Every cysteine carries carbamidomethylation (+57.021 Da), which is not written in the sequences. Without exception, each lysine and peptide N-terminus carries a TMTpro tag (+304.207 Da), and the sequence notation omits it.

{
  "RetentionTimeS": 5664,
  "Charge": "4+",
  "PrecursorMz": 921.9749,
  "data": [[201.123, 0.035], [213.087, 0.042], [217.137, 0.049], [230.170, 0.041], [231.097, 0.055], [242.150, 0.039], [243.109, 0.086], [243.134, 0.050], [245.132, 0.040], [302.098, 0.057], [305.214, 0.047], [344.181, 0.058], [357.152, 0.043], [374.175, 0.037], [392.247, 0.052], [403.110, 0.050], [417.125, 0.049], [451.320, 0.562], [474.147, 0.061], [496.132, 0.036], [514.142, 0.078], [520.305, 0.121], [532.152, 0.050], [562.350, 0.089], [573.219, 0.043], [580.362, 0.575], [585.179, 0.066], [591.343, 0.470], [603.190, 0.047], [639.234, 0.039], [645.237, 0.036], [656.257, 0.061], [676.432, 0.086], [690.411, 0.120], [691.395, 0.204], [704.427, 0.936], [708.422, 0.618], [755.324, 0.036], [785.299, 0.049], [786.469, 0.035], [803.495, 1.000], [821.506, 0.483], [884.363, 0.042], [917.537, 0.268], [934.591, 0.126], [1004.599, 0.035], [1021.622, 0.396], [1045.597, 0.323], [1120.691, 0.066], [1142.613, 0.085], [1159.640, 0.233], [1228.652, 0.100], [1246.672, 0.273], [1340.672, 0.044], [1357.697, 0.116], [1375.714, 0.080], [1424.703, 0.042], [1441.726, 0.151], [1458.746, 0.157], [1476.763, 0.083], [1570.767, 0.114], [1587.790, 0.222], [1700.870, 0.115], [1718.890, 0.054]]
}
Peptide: SQAIVNQNSETELMLEGDDDAVSLLQEK (0.99)
PTMs: only the fixed ones | Molecular formula: C143[13C]14H260N36[15N]4O58S | Explained intensity: 90% | Backbone bonds with an ion: 19 of 27 | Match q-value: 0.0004 | Neutral mass: 3683.870 Da | Residues whose order the peaks leave open: E12-L13, M14-A21
Explained peaks: 451.320 y1+ | 580.362 y2+ | 708.422 y3+ | 821.506 y4+ | 934.591 y5+ | 1021.622 y6+ | 1120.691 y7+ | 392.247 b1+ | 520.305 b2+ | 591.343 b3+ | 704.427 b4+ | 803.495 b5+ | 917.537 b6+ | 1045.597 b7+ | 1159.640 b8+ | 1246.672 b9+ | 1375.714 b10+ | 1476.763 b11+ | 1718.890 b13+ | 562.350 y2-H2O+ | 690.411 y3-H2O+ | 691.395 y3-NH3+ | 1004.599 y6-NH3+ | 786.469 b5-NH3+ | 1142.613 b8-NH3+ | 1228.652 b9-H2O+ | 1357.697 b10-H2O+ | 1458.746 b11-H2O+ | 1587.790 b12-H2O+ | 1700.870 b13-H2O+ | 676.432 a4+ | 201.123 SL internal | 213.087 ET-H2O internal | 217.137 LM-CO internal | 231.097 ET internal | 242.150 LQ internal | 243.109 NQ internal | 243.134 EL internal | 245.132 LM internal | 302.098 EGD internal | 344.181 TEL internal | 357.152 NQN internal | 374.175 ELM internal | 403.110 GDDD internal | 417.125 EGDD internal | 305.214 cleaved tag

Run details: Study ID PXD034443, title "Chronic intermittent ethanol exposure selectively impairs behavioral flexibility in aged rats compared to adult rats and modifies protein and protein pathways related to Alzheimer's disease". Taxon: Rattus norvegicus. Sample conditions: material: hippocampus; time: young adult (8 weeks old at start); tmt mix: ethanol gavage and water gavage rats; fraction: 13. Proteins were digested with trypsin. The data come from Q Exactive HF.